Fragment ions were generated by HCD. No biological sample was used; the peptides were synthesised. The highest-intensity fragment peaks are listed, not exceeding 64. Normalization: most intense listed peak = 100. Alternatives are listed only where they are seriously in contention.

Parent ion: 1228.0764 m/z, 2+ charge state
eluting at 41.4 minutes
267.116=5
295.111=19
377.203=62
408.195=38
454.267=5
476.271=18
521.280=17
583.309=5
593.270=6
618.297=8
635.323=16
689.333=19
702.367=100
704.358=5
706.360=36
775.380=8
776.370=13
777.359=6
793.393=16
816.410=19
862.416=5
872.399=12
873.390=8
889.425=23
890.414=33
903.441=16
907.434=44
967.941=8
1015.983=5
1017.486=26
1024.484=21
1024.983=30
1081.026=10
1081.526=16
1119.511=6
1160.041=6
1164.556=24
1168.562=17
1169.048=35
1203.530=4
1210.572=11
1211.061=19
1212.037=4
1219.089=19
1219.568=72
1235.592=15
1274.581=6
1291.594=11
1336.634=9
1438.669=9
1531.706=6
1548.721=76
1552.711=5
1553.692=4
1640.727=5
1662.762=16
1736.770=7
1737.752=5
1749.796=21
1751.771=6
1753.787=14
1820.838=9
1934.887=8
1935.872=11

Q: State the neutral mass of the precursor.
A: The neutral mass is 2454.138 Da, from (m/z − 1.00728) × 2.

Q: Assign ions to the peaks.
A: {"y3": 377.203, "y4": 476.271, "y6": 702.367, "y7": 816.410, "y8": 903.441, "y9": 1017.486, "y10": 1164.556, "y11": 1235.592, "y11²⁺": 618.297, "y12": 1336.634, "y14": 1548.721, "y15": 1662.762, "y16": 1749.796, "y17": 1820.838, "y18": 1934.887, "y18²⁺": 967.941, "y19²⁺": 1024.484, "y20²⁺": 1081.026, "b2": 295.111, "b3": 408.195, "b4": 521.280, "b5": 635.323, "b6": 706.360, "b7": 793.393, "b8": 907.434, "b10": 1119.511, "b12": 1291.594, "b13": 1438.669, "b14": 1552.711, "b16": 1753.787, "b6-NH3": 689.333, "b7-H2O": 775.380, "b7-NH3": 776.370, "b8-H2O": 889.425, "b8-NH3": 890.414, "b11-NH3": 1203.530, "b12-NH3": 1274.581, "b16-NH3": 1736.770, "b21-NH3²⁺": 1160.041, "a2": 267.116, "precursor-NH3²⁺": 1219.568, "int PEVK": 454.267, "int PEVKE": 583.309, "y19²⁺ M+1": 1024.983, "y20²⁺ M+1": 1081.526}

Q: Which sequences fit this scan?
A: MYILNASNPDTAFNSNPEVKET
Confidence: secure, 99%
Runners-up: none found

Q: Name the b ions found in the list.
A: b2, b3, b4, b5, b6, b7, b8, b10, b12, b13, b14 and b16.

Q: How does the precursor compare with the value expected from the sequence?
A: The theoretical m/z is 1228.0759, which gives an error of +0.4 ppm.

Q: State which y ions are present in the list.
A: y3, y4, y6, y7, y8, y9, y10, y11, y12, y14, y15, y16, y17, y18, y19 and y20.